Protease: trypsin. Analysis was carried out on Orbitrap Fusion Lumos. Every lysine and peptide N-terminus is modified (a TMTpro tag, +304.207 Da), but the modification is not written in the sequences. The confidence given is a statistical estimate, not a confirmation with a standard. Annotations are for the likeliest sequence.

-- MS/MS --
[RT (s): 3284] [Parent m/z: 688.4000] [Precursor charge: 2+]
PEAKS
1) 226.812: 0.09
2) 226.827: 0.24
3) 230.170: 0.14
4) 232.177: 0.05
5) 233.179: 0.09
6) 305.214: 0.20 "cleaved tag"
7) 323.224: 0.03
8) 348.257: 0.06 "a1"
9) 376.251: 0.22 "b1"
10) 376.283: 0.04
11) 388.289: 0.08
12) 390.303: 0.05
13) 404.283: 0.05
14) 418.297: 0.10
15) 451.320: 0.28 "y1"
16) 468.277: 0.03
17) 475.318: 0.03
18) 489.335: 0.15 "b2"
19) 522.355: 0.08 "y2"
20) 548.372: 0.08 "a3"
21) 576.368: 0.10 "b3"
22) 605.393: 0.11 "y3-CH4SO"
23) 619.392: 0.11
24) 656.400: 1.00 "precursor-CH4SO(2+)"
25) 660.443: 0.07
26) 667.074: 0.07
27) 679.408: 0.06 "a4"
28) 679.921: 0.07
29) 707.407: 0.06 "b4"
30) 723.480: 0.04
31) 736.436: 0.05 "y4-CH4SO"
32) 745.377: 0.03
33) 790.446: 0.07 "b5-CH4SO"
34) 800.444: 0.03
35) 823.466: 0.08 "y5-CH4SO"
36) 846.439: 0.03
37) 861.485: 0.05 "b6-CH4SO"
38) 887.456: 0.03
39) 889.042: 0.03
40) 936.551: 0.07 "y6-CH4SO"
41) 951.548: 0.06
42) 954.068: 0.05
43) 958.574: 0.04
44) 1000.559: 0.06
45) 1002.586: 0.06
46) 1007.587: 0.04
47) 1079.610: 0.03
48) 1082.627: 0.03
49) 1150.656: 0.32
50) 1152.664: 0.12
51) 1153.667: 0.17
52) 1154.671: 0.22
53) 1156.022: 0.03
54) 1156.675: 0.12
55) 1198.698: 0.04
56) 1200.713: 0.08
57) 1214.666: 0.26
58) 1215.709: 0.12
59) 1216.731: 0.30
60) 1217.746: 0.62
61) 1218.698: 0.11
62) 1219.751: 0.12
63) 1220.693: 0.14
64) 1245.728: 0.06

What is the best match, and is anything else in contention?
ALSMM[+15.9949]AK 0.95

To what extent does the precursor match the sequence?
The theoretical value, m/z 688.4003, yields a relative error of -0.4 ppm.

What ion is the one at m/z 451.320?
The signal at m/z 451.320 is annotated y1: the last residue (K), charge 1+.